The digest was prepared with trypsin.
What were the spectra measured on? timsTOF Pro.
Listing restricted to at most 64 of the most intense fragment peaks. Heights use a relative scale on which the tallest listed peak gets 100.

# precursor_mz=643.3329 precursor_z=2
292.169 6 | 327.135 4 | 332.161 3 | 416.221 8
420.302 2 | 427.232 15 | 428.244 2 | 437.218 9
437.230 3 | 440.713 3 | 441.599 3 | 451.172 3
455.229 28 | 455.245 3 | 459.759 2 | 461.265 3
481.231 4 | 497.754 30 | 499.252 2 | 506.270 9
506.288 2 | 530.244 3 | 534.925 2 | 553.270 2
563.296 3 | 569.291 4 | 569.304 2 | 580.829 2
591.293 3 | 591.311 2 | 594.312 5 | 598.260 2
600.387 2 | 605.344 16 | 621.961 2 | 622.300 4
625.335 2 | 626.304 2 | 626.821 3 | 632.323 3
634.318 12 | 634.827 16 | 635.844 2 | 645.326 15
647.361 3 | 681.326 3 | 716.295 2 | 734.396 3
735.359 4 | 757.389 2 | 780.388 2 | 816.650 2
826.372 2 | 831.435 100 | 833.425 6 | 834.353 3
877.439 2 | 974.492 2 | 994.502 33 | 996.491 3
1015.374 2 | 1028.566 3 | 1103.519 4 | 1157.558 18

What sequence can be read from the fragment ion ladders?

For precursor m/z 643.3329 and charge 2+: neutral mass 1284.651 Da.

The y series is read from the C-terminus and starts from water plus a proton (19.018):
y 506.270: +487.252 = a gap, left open
y 605.344: +99.074 = V
y 734.396: +129.052 = E
y 831.435: +97.039 = P
y 994.502: +163.067 = Y
y 1157.558: +163.056 = Y
Delta (MH+ - last y): 128.10 = K

b series (read from the N-terminus; start 1.007, a proton):
b2 292.169: +291.162 = a gap that may be K + Y (this step gives no order)
b3 455.229: +163.060 = Y
b5 681.326: +226.097 = a gap that may be E + P (this step gives no order)
b6 780.388: +99.062 = V
b7 877.439: +97.051 = P
Remaining mass between the last b ion and MH+ - H2O: 390.21 = a gap, left open

Reading, N- to C-terminus: KYYPEVP[390.21] (unresolved stretches are given as masses).

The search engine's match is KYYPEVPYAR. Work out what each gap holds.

YAR accounts for the 390.21 gap (calc. 390.202).
Peptide mass: 1284.650 Da (calculated).

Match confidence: 99%
Fragment ions: 831.435 y(7) | 994.502 y(8) | 497.754 y(8) 2+ | 455.229 b(3) | 1157.558 y(9) | 605.344 y(5) | 634.827 prec-NH3 2+ | 427.232 a(3) | 634.318 prec-H2O 2+ | 506.270 y(4) | 437.218 b(3)-H2O | 416.221 y(7) 2+ | 292.169 b(2) | 327.135 YY internal | 734.396 y(6) | 681.326 b(5) | 332.161 b(5)-H2O 2+ | 780.388 b(6) | 877.439 b(7)